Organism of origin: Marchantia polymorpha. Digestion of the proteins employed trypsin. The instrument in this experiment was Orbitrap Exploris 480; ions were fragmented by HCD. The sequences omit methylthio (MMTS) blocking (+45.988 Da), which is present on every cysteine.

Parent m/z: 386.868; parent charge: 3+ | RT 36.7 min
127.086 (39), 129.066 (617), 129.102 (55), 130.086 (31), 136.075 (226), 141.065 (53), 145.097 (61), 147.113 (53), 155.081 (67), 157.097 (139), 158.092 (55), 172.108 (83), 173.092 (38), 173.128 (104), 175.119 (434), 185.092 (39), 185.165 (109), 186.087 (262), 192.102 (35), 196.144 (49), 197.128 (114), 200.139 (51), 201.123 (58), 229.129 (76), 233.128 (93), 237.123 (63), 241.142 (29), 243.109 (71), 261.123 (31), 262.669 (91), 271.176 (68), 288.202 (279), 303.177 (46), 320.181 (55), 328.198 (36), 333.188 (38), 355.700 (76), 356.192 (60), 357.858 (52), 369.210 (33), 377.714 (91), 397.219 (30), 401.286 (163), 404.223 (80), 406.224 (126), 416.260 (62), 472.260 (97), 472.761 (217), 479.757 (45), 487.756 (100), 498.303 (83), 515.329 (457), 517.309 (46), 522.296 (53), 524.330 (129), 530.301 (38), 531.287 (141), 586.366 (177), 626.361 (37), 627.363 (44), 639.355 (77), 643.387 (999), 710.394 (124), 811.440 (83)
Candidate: SPYTADHVIR [very high, 99%]
Modified residues: none
Explained intensity: 29%
Backbone bonds with an ion: 8 of 9
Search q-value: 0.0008
Protein's organism: Marchantia polymorpha
Residues the ladder does not order: H7-V8
Peak identities:
m/z 175.119: y1
m/z 288.202: y2
m/z 524.330: y4
m/z 262.669: y4²⁺
m/z 639.355: y5
m/z 320.181: y5²⁺
m/z 710.394: y6
m/z 355.700: y6²⁺
m/z 811.440: y7
m/z 406.224: y7²⁺
m/z 487.756: y8²⁺
m/z 357.858: y9³⁺
m/z 185.092: b2
m/z 158.092: y1-NH3
m/z 271.176: y2-NH3
m/z 397.219: y7-H2O²⁺
m/z 157.097: a2
m/z 136.075: imm. Y
Probable second peptide in the scan: GAGANILR (2+), giving b2 129.066, b3 186.087, y3 401.286, y4 515.329, y5 586.366, y6 643.387